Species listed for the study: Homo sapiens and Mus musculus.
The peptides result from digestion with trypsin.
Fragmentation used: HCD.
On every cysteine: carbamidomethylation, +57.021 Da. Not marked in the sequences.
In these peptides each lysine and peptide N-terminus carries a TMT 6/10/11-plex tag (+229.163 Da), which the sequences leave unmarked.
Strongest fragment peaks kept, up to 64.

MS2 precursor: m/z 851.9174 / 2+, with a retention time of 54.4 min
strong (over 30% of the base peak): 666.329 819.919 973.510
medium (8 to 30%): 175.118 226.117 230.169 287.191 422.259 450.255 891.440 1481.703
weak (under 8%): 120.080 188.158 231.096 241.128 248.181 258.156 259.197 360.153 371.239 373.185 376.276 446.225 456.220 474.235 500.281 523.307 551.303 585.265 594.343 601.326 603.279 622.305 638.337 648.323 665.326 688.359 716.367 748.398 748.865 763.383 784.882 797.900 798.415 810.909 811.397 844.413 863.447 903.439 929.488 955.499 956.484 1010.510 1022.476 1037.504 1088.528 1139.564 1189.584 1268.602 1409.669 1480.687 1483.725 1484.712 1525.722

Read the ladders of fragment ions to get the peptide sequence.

Since the precursor at m/z 851.9174 has charge 2+, its neutral mass is 1701.820 Da.

For the y series, read from the C-terminus and start from water plus a proton (19.018):
y1 175.118: +156.100 = R
y? 665.326: +490.208 = an open gap
y? 1037.504: +372.178 = a mass that would fit W + W
Between the last y ion and the whole peptide (MH+): 665.32 = an open gap

From the N-terminus, the b series, with one proton (1.007) as its origin:
b1 287.191: +286.184 = G with the terminal +229.16
b2 450.255: +163.064 = Y
b3 551.303: +101.048 = T
b4 666.329: +115.026 = D
b5 763.383: +97.054 = P
b6 891.440: +128.057 = Q
b8 1139.564: +248.124 = possibly F + T (order not shown)
b9 1268.602: +129.038 = E
Last b ion to MH+ minus water: 416.21 = an open gap

The complement of y 665.326 lies 147.07 from b 891.440: F
The complement of y 665.326 lies 101.06 from b 1139.564: T
The complement of y 175.118 lies 260.11 from b 1268.602: possibly L/I + M(+15.99), or P + Y (order not shown)

Combined: GYTDPQFTE[260.11]R. These steps give only the mass of each gap.

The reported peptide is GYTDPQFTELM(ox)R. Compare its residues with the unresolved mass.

LM(ox) accounts for the 260.11 gap (calc. 260.119).
Its calculated mass is 1701.824 Da, and the precursor gives 1701.820.

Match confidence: very strong, 99%
Peak annotations:
y1: 175.118
y5: 665.326
y8: 1037.504
b1: 287.191
b2: 450.255
b3: 551.303
b4: 666.329
b5: 763.383
b6: 891.440
b8: 1139.564
b9: 1268.602
y2-CH4SO: 258.156
y3-CH4SO: 371.239
y4-CH4SO: 500.281
y5-CH4SO: 601.326
y6-CH4SO: 748.398
y8-CH4SO: 973.510
y10-CH4SO: 1189.584
b4-H2O: 648.323
a1: 259.197
a2: 422.259
a3: 523.307
a4: 638.337
a6: 863.447
precursor-CH4SO^2: 819.919
internal PQF: 373.185
internal PQFT: 474.235
internal PQFTE: 603.279
F immonium: 120.080
intact tag: 230.169